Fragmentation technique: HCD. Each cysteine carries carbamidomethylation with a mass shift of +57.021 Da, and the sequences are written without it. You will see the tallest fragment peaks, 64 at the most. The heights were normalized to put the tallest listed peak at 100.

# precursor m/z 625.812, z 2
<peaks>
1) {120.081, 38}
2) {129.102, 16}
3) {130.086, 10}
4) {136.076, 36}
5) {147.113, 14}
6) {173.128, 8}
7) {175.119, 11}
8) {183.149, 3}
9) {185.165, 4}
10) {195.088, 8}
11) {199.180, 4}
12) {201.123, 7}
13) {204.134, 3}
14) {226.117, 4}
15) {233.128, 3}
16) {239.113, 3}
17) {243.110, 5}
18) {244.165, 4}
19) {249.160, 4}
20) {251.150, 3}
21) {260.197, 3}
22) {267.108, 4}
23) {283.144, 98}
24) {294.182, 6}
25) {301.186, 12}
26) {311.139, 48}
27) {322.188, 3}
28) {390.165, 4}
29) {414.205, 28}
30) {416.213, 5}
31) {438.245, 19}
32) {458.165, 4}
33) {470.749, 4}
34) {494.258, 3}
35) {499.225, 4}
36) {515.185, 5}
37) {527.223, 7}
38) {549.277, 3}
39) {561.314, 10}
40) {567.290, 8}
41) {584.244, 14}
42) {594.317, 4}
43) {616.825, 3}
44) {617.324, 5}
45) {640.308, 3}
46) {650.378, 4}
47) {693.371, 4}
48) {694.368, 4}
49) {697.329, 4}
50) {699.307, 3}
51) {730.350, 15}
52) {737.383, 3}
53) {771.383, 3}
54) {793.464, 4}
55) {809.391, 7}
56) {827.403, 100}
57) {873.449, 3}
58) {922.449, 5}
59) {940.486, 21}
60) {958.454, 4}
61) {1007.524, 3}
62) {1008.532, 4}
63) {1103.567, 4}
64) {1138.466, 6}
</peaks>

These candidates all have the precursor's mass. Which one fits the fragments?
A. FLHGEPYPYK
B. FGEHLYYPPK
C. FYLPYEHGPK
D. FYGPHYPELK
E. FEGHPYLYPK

Option C.

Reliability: 0.99
Matched peaks: 827.403 = y7 | 283.144 = a2 | 311.139 = b2 | 120.081 = Imm-F | 136.076 = Imm-Y | 414.205 = y7++ | 940.486 = y8 | 438.245 = y4 | 129.102 = y1-H2O | 730.350 = y6 | 584.244 = int. PYEHG | 147.113 = y1 | 301.186 = y3 | 130.086 = y1-NH3 | 195.088 = int. HG | 567.290 = y5 | 527.223 = int. PYEH | 809.391 = y7-H2O | 470.749 = y8++ | 244.165 = y2 | 390.165 = int. PYE | 267.108 = int. EH | 549.277 = y5-H2O | 239.113 = int. EH-CO